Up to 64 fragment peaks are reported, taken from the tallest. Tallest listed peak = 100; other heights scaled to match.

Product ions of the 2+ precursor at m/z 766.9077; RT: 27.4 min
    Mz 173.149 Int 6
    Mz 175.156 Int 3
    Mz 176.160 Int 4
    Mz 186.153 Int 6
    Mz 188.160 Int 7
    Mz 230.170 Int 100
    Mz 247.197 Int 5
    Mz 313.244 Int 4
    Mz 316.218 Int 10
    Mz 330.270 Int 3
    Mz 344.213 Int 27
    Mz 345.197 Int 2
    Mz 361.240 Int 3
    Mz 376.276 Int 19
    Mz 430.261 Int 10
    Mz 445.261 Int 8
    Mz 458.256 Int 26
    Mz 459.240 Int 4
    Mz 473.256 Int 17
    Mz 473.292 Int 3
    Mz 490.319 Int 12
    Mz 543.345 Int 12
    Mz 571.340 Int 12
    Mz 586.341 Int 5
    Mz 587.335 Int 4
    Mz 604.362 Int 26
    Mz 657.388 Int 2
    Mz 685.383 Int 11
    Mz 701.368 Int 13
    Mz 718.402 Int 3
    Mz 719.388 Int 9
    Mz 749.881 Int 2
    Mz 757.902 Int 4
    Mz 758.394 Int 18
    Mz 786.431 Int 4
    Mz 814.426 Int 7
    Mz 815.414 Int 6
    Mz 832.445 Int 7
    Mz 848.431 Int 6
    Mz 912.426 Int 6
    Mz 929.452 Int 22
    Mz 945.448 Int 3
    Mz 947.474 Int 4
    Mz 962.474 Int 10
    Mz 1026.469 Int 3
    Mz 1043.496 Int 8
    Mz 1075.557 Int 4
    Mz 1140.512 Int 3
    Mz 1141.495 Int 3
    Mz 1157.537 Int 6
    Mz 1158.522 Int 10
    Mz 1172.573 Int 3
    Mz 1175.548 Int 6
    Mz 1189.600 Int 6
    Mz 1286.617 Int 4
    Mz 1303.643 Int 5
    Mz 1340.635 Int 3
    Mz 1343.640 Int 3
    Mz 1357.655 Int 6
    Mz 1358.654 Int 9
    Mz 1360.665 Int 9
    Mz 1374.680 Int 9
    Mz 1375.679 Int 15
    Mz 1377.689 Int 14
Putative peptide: [+229.1629]-NNLNEDNNK[+229.1629]
Confidence: 99%
Mass error: +0.8 ppm
Matched intensity: 65%
Bonds covered: 8 of 8
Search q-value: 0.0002
Taxon: Plasmodium falciparum
Residues the ladder does not order: none
Peak annotations: tag ion at 230.170 | b1 at 344.213 | b2 at 458.256 | y3 at 604.362 | b6 at 929.452 | y1 at 376.276 | prec-NH3^2 at 758.394 | a3 at 543.345 | y2 at 490.319 | b3 at 571.340 | b4 at 685.383 | a2 at 430.261 | a1 at 316.218 | y6 at 962.474 | y4 at 719.388 | b7 at 1043.496 | b5 at 814.426 | b8 at 1157.537 | y8 at 1189.600 | b6-NH3 at 912.426 | y5 at 848.431 | y3-NH3 at 587.335 | a5 at 786.431 | y7 at 1075.557 | prec-H2O^2 at 757.902 | b8-NH3 at 1140.512 | y8-NH3 at 1172.573 | y6-NH3 at 945.448 | y2-NH3 at 473.292 | b7-NH3 at 1026.469 | a4 at 657.388

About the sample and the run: Taxon: Plasmodium falciparum 3D7. The sample: strain: 3D7 DiCre PP7-HA:loxP; material: schizonts (saponin-lysed parasite pellet); medium: RPMI 1640 with Albumax II in human erythrocytes; extract: SMOAC phosphopeptide enrichment, basic reversed-phase fractionation; tmt channels: vehicle (DMSO) vs rapamycin-induced PP7 disruption, 5 each; fraction: fraction 4. The peptides come from proteins digested with trypsin. Instrument: Orbitrap Eclipse, HCD.